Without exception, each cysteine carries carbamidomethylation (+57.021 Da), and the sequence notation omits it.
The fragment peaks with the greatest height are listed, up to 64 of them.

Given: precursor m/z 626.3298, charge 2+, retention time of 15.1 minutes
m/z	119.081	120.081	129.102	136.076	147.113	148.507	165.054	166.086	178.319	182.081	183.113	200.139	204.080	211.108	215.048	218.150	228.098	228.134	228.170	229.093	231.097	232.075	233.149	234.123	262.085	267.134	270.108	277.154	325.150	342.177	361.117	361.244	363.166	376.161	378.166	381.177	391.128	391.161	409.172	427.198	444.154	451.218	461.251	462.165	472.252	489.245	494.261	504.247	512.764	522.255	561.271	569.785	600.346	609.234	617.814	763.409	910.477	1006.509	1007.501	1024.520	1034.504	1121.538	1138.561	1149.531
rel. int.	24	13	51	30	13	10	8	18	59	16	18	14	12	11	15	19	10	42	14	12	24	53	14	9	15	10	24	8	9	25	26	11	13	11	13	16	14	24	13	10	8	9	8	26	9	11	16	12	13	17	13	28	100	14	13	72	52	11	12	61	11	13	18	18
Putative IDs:
- LNNFYPREAK, confident
Elemental formula: C57H86N16O16 | Theoretical neutral mass: 1250.6408 Da | Error: +3.4 ppm | Bonds covered: 7 of 9 | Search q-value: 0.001
Interpreted peaks:
Imm-F	120.081
y1-H2O	129.102
Imm-Y	136.076
y1	147.113
a2	200.139
b2-NH3	211.108
y2	218.150
b2	228.134
int NN	229.093
b3-NH3	325.150
b3	342.177
int NNF	376.161
a4	461.251
b4	489.245
y8-NH3++	504.247
y8++	512.764
y9-NH3++	561.271
y9++	569.785
y5	600.346
prec-NH3++	617.814
y6	763.409
y7	910.477
y8-H2O	1006.509
y8-NH3	1007.501
y8	1024.520
b8	1034.504
y9-NH3	1121.538
y9	1138.561

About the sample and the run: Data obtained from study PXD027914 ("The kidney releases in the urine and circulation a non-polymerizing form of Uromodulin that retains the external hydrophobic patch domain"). This one is from Homo sapiens. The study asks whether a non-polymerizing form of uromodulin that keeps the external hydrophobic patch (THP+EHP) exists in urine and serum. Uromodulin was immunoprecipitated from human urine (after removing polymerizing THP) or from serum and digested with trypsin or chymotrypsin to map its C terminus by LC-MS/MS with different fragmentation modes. Sample conditions: method: Orbitrap Fusion Lumos, chymotrypsin digest, EThcD. Digestion of the proteins employed chymotrypsin. How were the ions fragmented? By HCD.